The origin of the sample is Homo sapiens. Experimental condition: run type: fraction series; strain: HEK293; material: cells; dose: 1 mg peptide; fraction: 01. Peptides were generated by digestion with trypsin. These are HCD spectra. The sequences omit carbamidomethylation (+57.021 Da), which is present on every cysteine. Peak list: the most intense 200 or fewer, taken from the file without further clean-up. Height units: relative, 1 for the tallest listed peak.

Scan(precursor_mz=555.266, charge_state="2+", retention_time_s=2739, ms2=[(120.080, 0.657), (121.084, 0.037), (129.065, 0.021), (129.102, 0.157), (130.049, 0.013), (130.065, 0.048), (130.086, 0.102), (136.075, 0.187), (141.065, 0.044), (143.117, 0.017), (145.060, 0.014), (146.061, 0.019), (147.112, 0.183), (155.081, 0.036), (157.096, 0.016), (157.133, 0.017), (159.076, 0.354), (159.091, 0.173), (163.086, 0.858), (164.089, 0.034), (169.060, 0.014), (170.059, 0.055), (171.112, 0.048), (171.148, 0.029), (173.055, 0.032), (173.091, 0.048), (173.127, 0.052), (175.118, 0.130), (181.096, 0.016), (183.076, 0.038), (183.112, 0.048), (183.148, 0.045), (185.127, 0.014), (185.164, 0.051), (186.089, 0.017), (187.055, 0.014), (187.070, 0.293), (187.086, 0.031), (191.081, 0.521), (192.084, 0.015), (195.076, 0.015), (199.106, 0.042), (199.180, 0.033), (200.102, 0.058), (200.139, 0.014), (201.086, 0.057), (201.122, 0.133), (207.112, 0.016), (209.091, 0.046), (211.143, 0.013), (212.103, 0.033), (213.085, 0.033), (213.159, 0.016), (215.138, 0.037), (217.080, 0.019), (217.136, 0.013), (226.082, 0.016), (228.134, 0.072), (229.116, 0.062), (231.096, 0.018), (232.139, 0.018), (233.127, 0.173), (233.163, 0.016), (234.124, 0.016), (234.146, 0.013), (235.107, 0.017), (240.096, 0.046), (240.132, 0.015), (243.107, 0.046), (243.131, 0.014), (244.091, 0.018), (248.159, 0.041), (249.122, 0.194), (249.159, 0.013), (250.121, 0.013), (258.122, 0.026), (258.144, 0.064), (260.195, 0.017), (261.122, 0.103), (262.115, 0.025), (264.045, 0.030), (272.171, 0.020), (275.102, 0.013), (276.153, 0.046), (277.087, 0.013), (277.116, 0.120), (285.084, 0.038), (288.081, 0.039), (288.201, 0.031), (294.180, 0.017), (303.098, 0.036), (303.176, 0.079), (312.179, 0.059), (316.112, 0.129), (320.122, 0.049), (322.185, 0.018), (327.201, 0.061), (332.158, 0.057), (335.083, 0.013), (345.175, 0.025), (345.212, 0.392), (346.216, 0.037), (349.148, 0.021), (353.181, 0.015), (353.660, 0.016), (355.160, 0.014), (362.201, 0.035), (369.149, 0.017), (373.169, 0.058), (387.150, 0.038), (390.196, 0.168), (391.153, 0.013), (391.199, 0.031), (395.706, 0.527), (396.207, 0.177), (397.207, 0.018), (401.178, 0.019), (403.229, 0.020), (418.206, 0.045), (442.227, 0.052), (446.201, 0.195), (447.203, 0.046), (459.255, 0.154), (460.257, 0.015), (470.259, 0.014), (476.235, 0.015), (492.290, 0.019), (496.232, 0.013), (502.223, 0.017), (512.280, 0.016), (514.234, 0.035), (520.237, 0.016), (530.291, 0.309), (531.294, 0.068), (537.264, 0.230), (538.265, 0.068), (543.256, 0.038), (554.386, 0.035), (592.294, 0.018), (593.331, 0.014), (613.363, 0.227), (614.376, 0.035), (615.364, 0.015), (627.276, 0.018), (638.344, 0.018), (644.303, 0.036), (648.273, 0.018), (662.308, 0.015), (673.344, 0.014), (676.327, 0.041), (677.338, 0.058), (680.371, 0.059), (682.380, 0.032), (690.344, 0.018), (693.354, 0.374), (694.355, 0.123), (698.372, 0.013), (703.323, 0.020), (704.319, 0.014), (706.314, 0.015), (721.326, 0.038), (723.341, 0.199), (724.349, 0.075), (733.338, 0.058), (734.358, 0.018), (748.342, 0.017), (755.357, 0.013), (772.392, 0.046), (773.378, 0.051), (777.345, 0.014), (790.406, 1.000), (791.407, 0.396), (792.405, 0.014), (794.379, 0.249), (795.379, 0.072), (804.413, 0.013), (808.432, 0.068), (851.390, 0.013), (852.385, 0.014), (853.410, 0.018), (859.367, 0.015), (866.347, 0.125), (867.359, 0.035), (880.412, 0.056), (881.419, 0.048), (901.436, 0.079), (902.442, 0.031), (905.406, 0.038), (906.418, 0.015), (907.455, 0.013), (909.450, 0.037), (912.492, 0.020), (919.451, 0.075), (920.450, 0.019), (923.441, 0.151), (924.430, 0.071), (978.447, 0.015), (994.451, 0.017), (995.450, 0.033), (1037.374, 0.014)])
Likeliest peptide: [Carbamyl]-FEPYANPTK
Match confidence: confident, 99%
Next best: nothing close
Modified residues: carbamylation on the N-terminus; Theoretical neutral mass: 1108.5189 Da; Intensity explained: 53%; Cleavages seen: 8 of 8; Source protein: Heterogeneous nuclear ribonucleoprotein M (HNRNPM, P52272); Location: 61-69; Protein's organism: Homo sapiens; Order not shown by the fragments: none
Labelled peaks:
| m/z | ion |
|---|---|
| 120.080 | imm F |
| 121.084 | imm F 13C |
| 129.102 | y1-H2O |
| 130.086 | y1-NH3 |
| 136.075 | imm Y |
| 147.112 | y1 |
| 163.086 | a1 |
| 164.089 | a1 13C |
| 171.112 | int. PT-CO |
| 181.096 | int. PT-H2O |
| 191.081 | b1 |
| 192.084 | b1 13C |
| 199.106 | int. PT |
| 207.112 | int. YA-CO |
| 212.103 | int. NP |
| 233.127 | int. PY-CO |
| 235.107 | int. YA |
| 248.159 | y2 |
| 261.122 | int. PY |
| 320.122 | b2 |
| 327.201 | y3-H2O |
| 332.158 | int. PYA |
| 345.212 | y3 |
| 346.216 | y3 13C |
| 349.148 | int. YAN |
| 395.706 | y7 2+ |
| 396.207 | y7 2+ 13C |
| 442.227 | y4-NH3 |
| 446.201 | int. PYAN |
| 447.203 | int. PYAN 13C |
| 459.255 | y4 |
| 460.257 | y4 13C |
| 512.280 | y5-H2O |
| 530.291 | y5 |
| 531.294 | y5 13C |
| 543.256 | int. PYANP |
| 644.303 | int. PYANPT |
| 676.327 | y6-NH3 |
| 693.354 | y6 |
| 694.355 | y6 13C |
| 772.392 | y7-H2O |
| 773.378 | y7-NH3 |
| 790.406 | y7 |
| 791.407 | y7 13C |
| 792.405 | y7 13C2 |
| 901.436 | y8-H2O |
| 902.442 | y8-H2O 13C |
| 919.451 | y8 |
| 920.450 | y8 13C |